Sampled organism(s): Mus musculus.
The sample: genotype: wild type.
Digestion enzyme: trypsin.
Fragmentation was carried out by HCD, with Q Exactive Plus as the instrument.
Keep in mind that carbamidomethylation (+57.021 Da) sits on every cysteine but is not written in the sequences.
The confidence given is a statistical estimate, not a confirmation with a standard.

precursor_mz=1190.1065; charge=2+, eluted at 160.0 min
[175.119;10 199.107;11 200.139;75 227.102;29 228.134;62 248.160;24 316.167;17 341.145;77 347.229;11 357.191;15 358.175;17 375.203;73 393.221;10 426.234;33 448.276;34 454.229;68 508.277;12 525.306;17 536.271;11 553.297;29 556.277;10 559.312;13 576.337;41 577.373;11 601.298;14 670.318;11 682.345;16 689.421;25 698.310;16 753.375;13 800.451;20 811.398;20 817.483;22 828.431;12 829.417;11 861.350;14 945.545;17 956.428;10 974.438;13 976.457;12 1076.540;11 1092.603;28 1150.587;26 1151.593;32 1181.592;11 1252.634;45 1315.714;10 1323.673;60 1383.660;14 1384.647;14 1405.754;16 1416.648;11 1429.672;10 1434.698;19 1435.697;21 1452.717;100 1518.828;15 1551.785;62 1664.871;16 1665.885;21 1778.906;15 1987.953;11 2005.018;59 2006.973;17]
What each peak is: y2 248.160, y3 347.229, y4 448.276, y5 576.337, y6 689.421, y7 817.483, y8 945.545, y9 1092.603, y10 1252.634, y11 1323.673, y12 1452.717, y13 1551.785, y14 1664.871, y15 1778.906, y17 2005.018, y18++ 1076.540, b2 228.134, b3 375.203, b5 601.298, b7 828.431, y5-NH3 559.312, y7-NH3 800.451, y12-NH3 1435.697, b3-H2O 357.191, b3-NH3 358.175, b6-NH3 698.310, b7-NH3 811.398, a2 200.139, precursor-NH3++ 1181.592, internal PE-CO 199.107, internal PE 227.102, internal PEN 341.145, internal PENL 454.229, internal PENLV 553.297, internal PENLVQ(+0.98) 682.345, y14 isotope 1665.885
ID: NLFPENLVQ(+0.98)ACFQQIQTVTK
ID confidence: 99%
Other contenders: n/a
Modified residues: deamidation on Q9
Elemental formula: C106H167N27O33S
Theoretical neutral mass: 2378.1940 Da
Error: +1.9 ppm
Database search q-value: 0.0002
Organism: Mus musculus
Precursor neutral mass: 2378.198 Da
Residues the ladder does not order: N1-L2, P4-E5, T19-K20